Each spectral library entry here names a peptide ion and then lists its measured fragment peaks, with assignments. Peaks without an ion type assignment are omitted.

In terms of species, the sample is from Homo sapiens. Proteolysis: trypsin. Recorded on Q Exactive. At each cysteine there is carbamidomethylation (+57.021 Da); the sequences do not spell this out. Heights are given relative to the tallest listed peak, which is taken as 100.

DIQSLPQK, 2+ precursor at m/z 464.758
[147.112,5] [y1] / [198.087,3] [QS-H2O internal] / [198.123,2] [PQ-CO internal] / [201.123,100] [a2] / [216.098,2] [QS internal] / [226.118,21] [PQ internal] /
[229.117,12] [b2] / [257.160,3] [y2-H2O] / [258.143,7] [y2-NH3] / [275.170,4] [y2] / [329.180,2] [a3] / [354.212,4] [y3-H2O] /
[355.197,2] [y3-NH3] / [357.175,3] [b3] / [372.223,95] [y3] / [426.198,3] [b4-H2O] / [444.210,2] [b4] / [485.308,8] [y4] /
[572.339,29] [y5] / [682.386,28] [y6-H2O] / [683.372,40] [y6-NH3] / [700.397,46] [y6]
Reliability: 0.99